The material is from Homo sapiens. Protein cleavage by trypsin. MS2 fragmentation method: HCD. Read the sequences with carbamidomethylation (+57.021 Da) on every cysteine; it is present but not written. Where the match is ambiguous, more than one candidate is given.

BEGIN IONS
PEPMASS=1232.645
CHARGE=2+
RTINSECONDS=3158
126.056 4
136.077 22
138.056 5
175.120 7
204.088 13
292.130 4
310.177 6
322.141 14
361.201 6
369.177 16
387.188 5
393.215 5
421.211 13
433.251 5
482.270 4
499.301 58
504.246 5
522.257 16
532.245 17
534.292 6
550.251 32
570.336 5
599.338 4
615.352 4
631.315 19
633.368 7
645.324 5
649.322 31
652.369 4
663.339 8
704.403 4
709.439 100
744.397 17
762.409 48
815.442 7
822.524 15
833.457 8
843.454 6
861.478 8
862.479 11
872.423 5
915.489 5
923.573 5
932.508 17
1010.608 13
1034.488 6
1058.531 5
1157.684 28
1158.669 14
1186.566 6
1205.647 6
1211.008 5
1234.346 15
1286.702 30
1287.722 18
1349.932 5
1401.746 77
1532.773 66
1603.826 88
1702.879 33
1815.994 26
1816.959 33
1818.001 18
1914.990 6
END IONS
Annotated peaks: 175.120: y1, 499.301: y4, 709.439: y6, 822.524: y7, 923.573: y8, 1010.608: y9, 1157.684: y10, 1286.702: y11, 1401.746: y12, 1532.773: y13, 1603.826: y14, 1702.879: y15, 1815.994: y16, 387.188: b4, 550.251: b5, 649.322: b6, 762.409: b7, 861.478: b8, 932.508: b9, 482.270: y4-NH3, 369.177: b4-H2O, 532.245: b5-H2O, 631.315: b6-H2O, 744.397: b7-H2O, 843.454: b8-H2O, 522.257: a5, 322.141: internal TGY, 421.211: internal VTGY, 136.077: immonium Y
Top candidate: EVTGYVLVAMN[+0.9840]EFSTLPLPNLR (99%)
Monoisotopic mass: 2463.2719 Da
Bonds covered: 15 of 21
Protein match: Receptor tyrosine-protein kinase erbB-3 (ERBB3, P21860)
Residues: 82-103
Species: Homo sapiens
Observed mass: 2463.275 Da